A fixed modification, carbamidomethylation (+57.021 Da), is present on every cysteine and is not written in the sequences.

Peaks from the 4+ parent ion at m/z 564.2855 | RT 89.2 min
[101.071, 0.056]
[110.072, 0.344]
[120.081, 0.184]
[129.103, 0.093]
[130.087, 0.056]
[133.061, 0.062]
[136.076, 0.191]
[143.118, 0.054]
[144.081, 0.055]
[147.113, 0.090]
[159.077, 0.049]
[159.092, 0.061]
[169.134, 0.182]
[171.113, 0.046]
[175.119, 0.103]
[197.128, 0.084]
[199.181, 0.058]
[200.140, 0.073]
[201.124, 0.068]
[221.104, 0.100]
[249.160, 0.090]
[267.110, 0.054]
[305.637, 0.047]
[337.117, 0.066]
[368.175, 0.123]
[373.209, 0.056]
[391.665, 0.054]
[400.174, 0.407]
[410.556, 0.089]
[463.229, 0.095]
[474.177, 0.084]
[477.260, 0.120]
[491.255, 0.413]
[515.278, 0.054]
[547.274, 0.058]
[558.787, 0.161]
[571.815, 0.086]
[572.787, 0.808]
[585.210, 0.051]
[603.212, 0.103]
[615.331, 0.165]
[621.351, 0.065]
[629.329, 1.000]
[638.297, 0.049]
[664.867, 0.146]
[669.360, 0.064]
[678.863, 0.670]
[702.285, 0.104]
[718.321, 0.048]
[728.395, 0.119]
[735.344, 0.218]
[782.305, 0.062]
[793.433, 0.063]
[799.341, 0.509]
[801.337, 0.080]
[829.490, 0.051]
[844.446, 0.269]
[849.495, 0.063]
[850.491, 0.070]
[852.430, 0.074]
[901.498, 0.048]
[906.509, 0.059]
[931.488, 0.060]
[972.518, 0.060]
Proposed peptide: DIRPGAPHHYLVVPVEHM[Oxidation]GN
Confidence: almost certain, 99%
Cleavages seen: 10 of 19
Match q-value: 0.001
Protein: Adenosine 5'-monophosphoramidase HINT3 (HINT3, A0A1L1RRE8)
Location: 56-75
Measured neutral mass: 2253.113 Da
Specificity: one end was not made by the enzyme
Stretches of unproven order: D1-H8, V15-E16, M18-G19
Matched peaks:
Imm-H	110.072
y1	133.061
Imm-Y	136.076
internal-VP-CO	169.134
internal-VP	197.128
a2	201.124
internal-EH	267.110
y3	337.117
y7-CH4SO^2	368.175
y7-NH3^2	391.665
y7^2	400.174
internal-PVEH	463.229
y4	474.177
b9^2	491.255
y10-NH3^2	547.274
b10^2	572.787
y5-H2O	585.210
b11^2	629.329
b12^2	678.863
y6	702.285
b13^2	728.395
y7-CH4SO	735.344
y7	799.341
b8	844.446

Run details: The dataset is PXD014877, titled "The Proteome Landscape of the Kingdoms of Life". Conditions of this sample: organism: Gallus gallus; fraction: high-pH fraction 7. Proteins were proteolysed with trypsin. Acquired on Q Exactive with HCD.